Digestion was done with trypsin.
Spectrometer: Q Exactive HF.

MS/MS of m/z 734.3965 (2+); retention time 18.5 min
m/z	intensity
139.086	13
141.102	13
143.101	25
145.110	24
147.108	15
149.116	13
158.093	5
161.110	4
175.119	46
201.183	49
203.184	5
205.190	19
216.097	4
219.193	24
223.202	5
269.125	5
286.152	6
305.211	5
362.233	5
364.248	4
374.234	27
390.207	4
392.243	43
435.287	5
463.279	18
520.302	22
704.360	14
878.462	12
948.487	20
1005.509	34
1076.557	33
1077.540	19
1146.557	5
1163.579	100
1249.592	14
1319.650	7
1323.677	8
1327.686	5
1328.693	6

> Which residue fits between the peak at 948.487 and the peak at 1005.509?
That is a gap of 57.022, so it matches glycine (G) (residue mass 57.021).

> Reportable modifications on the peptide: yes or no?
Yes. To report: an iTRAQ 8-plex tag on the N-terminus.

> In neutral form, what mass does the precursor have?
The neutral mass is 1466.778 Da, from (m/z − 1.00728) × 2.

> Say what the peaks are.
175.119 = y1+ +R, 390.207 = y3+ +SQ, 704.360 = y7+, 948.487 = y9+ +PF, 1005.509 = y10+ +G, 1076.557 = y11+ +A, 392.243 = b1+ +[iTRAQ8plex]-S, 463.279 = b2+ +A, 520.302 = b3+ +G, 878.462 = b7+, 158.093 = y1-NH3+, 286.152 = y2-NH3+, 364.248 = a1+, 435.287 = a2+, 305.211 = whole tag

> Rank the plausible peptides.
[iTRAQ8plex]-SAGPFGGISSQR
Confidence: 99%

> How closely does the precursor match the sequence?
The deviation from the calculated m/z of 734.3965 is 0.0 ppm.

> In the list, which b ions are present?
b1, b2, b3 and b7.

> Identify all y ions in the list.
y1, y3, y7, y9, y10 and y11.